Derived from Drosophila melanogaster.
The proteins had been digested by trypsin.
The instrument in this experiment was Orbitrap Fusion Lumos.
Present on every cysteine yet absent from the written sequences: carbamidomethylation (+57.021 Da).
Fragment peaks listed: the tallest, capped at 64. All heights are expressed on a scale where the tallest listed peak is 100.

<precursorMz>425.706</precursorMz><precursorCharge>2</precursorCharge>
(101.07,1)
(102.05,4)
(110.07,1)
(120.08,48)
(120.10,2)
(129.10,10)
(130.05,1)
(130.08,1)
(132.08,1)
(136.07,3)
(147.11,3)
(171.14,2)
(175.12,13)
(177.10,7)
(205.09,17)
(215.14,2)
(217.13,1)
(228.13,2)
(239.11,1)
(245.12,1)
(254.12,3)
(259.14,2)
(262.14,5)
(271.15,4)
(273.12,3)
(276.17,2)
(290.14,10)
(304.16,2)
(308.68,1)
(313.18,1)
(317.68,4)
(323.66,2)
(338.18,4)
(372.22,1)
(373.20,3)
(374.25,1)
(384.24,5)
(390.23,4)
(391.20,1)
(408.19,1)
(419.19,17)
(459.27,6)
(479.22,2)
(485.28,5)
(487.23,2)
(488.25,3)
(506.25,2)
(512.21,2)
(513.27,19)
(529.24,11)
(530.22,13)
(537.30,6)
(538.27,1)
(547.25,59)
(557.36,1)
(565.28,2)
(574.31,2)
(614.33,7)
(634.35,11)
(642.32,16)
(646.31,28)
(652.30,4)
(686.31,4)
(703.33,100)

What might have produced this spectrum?
* FGVQEDR, almost certain, 99%

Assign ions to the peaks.
Q immonium	101.07
E immonium	102.05
F immonium	120.08
y1	175.12
a2	177.10
b2	205.09
internal VQ	228.13
y2-NH3	273.12
a3	276.17
y2	290.14
b3	304.16
y5 2+	323.66
y3	419.19
y4-H2O	529.24
y4-NH3	530.22
y4	547.25
y5	646.31
y6-NH3	686.31
y6	703.33
Likely co-fragmented peptide: NRLEEPFKDK, 3+, precursor 425.89. Ions: y1 147.11, y2 262.14, b2 271.15, b3 384.24, y3 390.23, b4 513.27, y4 537.30, y5 634.35, b5 642.32